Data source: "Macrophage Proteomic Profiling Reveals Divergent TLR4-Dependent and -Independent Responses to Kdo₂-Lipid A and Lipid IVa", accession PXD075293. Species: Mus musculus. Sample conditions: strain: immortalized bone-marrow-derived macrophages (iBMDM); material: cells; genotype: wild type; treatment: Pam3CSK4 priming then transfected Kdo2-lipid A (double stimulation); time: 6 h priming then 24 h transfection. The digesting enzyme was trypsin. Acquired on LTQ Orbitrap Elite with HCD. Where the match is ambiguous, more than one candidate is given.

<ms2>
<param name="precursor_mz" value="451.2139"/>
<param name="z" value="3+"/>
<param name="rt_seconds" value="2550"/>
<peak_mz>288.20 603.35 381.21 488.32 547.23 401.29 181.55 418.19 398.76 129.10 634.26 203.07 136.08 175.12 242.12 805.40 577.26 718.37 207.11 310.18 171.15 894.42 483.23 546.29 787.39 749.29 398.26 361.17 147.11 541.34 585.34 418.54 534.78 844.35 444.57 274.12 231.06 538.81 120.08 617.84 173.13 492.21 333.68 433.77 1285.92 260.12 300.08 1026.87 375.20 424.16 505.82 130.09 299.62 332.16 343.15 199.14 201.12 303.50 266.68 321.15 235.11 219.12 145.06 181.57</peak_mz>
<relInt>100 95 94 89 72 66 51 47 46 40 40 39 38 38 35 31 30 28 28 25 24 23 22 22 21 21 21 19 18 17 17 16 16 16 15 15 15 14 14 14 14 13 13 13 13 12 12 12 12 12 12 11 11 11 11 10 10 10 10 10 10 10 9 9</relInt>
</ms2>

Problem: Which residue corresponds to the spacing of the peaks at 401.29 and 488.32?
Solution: They sit 87.03 apart, and that matches serine (S) (residue mass 87.03).

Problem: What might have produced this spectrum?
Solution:
1) [Carbamidomethyl]-RM[Oxidation]GESDDSILR | 85%

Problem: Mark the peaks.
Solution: 173.13 [int. SI-CO], 175.12 [y1+], 201.12 [int. SI], 203.07 [int. SD], 231.06 [int. DD], 274.12 [b4++], 288.20 [y2+], 361.17 [b2+], 401.29 [y3+], 418.19 [b3+], 483.23 [b4-CH4SO+], 488.32 [y4+], 547.23 [b4+], 585.34 [y5-H2O+], 603.35 [y5+], 634.26 [b5+], 718.37 [y6+], 749.29 [b6+], 787.39 [y7-H2O+], 805.40 [y7+]

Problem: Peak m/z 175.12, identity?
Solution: The peak at m/z 175.12 is assigned to y1+, which represents the last residue (R), charge 1+.

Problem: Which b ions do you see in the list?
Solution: b2, b3, b4, b5 and b6.

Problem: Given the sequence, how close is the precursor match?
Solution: The calculated value is m/z 451.2139, and the resulting error is +0.1 ppm.